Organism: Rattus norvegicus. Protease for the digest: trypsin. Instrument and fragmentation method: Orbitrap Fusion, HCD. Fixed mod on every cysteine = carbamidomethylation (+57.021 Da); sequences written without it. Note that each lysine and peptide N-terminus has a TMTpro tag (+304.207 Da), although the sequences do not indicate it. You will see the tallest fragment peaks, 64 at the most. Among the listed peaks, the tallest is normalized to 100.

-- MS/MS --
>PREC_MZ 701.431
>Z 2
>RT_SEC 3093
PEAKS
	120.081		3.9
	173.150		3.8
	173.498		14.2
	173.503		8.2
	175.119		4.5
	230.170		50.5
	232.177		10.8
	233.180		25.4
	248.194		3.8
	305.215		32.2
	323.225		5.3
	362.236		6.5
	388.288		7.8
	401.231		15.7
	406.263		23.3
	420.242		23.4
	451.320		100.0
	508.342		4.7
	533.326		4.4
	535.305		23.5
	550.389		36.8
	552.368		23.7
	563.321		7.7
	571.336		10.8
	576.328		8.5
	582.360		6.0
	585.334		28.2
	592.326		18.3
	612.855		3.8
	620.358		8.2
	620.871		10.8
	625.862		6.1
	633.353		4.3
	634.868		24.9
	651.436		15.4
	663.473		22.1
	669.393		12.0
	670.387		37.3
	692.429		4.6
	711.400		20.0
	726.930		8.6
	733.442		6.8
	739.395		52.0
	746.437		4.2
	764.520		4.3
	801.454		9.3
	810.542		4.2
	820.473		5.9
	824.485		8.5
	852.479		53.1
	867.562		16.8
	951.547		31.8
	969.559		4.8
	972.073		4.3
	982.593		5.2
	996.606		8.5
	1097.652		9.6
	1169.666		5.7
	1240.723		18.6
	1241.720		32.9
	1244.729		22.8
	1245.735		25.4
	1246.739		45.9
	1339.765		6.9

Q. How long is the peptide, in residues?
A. 7 amino acid residues.

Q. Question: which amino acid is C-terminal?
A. K = lysine.

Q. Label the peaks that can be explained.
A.
451.320  y(1) +K
550.389  y(2) +V
663.473  y(3) +L
810.542  y(4) +F
867.562  y(5) +G
996.606  y(6) +E
406.263  b(1) +T
535.305  b(2) +E
592.326  b(3) +G
739.395  b(4) +F
852.479  b(5) +L
951.547  b(6) +V
711.400  a(4)
824.485  a(5)
692.429  precursor-H2O 2+
120.081  immonium F
305.215  whole tag

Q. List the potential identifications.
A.
- TEGFLVK | 99%

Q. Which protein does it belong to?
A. Calmodulin-regulated spectrin-associated protein 1 (Camsap1, D3Z8E6), residues 972 to 978; it is shared, with other genes numbering 1.

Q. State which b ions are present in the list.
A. b1, b2, b3, b4, b5 and b6.